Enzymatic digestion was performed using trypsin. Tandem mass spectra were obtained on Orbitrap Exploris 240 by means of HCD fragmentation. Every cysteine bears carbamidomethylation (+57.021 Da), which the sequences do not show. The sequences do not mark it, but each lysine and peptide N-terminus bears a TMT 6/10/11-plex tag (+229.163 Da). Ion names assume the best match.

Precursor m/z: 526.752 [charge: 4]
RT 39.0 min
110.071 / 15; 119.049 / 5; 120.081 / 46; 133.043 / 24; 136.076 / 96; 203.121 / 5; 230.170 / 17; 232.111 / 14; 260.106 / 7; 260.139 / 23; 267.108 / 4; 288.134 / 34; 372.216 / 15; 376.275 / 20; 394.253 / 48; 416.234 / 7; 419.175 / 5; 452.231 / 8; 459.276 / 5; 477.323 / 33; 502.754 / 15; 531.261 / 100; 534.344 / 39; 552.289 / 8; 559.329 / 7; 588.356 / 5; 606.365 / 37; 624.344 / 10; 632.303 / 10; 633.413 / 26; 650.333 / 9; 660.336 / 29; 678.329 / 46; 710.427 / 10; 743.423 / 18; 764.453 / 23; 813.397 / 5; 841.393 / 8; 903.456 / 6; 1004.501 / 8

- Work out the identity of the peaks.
  y1	376.28
y2	477.32
y3	606.37
y4	743.42
y4++	372.22
y5	903.46
y5++	452.23
y6	1004.50
y6++	502.75
y7++	552.29
y8++	632.30
b2	416.23
b3	531.26
b4	678.33
b5	841.39
y3-H2O	588.36
a4	650.33
a5	813.40
internal CV-CO	232.11
internal CV	260.11
internal HE	267.11
Imm-H	110.07
Imm-F	120.08
Imm-C(cam)	133.04
Imm-Y	136.08
tag ion	230.17

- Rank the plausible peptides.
  GEDFYCVTCHETK, probability 99%

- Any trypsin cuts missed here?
  Count: 0.

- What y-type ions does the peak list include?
  y1, y2, y3, y4, y5, y6, y7 and y8.

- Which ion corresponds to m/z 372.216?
  It is y4++ at m/z 372.216: the last 4 residues (HETK), charge 2+.

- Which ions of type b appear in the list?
  b2, b3, b4 and b5.